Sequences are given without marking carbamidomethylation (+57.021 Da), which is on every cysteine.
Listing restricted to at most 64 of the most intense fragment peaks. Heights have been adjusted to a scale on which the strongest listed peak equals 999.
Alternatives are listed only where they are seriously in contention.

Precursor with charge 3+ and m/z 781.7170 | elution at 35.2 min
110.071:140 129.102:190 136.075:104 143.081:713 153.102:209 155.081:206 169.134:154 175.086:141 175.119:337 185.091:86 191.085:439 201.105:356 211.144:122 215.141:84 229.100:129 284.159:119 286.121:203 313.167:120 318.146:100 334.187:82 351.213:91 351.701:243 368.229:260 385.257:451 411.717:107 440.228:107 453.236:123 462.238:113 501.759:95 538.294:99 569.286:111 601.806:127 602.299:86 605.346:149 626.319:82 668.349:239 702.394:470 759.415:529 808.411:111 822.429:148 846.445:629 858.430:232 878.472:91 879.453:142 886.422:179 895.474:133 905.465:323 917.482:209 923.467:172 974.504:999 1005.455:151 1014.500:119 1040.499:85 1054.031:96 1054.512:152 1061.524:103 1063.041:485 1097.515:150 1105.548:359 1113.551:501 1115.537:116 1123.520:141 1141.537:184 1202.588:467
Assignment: SMPPRPGYPGTPMGASGPGYPLR
Conf.: 99%
Alternative assignments: none found
Mods: none | Intensity explained: 68% | Bonds covered: 15 of 22
Identified fragments:
mz,ion
974.504,y10
846.445,y8
759.415,y7
1113.551,a11
1063.041,y21(2+)
702.394,y6
1202.588,y12
385.257,y3
191.085,a2
1105.548,y11
201.105,int MP-CO
175.119,y1
368.229,y3-NH3
351.701,y6(2+)
668.349,int PPRPGY
858.430,a8
917.482,y9
155.081,int PG
286.121,int PMG
1141.537,b11
886.422,b8
1054.512,y21-NH3(2+)
605.346,y5
1123.520,b11-H2O
229.100,int MP
601.806,y12(2+)
211.144,int PL
1014.500,y20(2+)
569.286,b5
136.075,imm. Y
318.146,int PGY
1054.031,y21-H2O(2+)
351.213,int PPR
1040.499,b10

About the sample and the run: Sample details: run type: standard. Dissociation method: HCD. The sample consists of synthetic peptides.